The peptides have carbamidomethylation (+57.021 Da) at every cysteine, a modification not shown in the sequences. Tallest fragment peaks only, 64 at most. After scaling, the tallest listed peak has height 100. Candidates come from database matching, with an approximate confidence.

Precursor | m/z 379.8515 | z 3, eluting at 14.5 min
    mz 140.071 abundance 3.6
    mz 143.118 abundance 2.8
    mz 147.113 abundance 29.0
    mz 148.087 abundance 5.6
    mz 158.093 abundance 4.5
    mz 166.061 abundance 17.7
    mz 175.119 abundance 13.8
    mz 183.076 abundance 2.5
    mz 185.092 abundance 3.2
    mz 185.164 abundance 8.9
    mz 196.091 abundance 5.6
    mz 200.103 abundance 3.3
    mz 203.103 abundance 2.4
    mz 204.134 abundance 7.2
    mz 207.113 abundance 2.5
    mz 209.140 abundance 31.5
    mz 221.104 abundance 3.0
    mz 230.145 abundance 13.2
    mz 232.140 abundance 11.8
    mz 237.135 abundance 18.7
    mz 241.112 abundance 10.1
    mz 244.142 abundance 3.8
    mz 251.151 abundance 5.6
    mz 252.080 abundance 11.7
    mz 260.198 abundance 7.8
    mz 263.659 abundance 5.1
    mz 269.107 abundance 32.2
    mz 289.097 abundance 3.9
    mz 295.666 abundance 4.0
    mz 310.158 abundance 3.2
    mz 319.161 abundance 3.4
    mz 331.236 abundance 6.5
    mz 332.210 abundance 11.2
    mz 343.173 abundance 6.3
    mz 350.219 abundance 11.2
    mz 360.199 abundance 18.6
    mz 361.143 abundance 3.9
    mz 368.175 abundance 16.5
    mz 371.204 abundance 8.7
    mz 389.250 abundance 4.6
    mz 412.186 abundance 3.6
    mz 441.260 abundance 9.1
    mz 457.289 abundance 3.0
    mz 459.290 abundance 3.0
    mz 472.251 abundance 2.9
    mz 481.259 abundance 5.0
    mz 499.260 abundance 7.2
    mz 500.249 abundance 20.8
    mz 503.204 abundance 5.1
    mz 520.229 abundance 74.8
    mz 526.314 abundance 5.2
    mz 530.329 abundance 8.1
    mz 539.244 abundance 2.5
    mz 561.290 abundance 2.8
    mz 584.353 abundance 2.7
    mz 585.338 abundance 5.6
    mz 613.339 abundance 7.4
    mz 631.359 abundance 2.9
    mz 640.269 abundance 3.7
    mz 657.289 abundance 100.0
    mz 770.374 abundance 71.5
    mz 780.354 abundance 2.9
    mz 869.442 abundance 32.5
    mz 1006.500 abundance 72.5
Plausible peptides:
1. MHVLHCQGR, very strong
Modified residues: only the fixed ones
Formula: C46H76N18O12S2
Calculated monoisotopic mass: 1136.5332 Da
Error: -0.4 ppm
Matched intensity: 67%
Bond coverage: 8 of 8
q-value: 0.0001
Source protein: Complement component C7 (C7, P10643)
Neutral mass: 1136.533 Da
Order taken from the database: none
Peak identities:
158.093 → y1-NH3
175.119 → y1
209.140 → int HV-CO
232.140 → y2
237.135 → int HV
241.112 → a2
251.151 → int LH
269.107 → b2
289.097 → int CQ
343.173 → y3-NH3
350.219 → int HVL
360.199 → y3
368.175 → b3
481.259 → b4
503.204 → y4-NH3
520.229 → y4
539.244 → int LHCQ
657.289 → y5
770.374 → y6
869.442 → y7
1006.500 → y8

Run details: The material is from Homo sapiens. Recorded for this sample: material: laser-microdissected glomeruli (FFPE kidney biopsy); clinical group: dense deposit disease. Digestion enzyme: trypsin.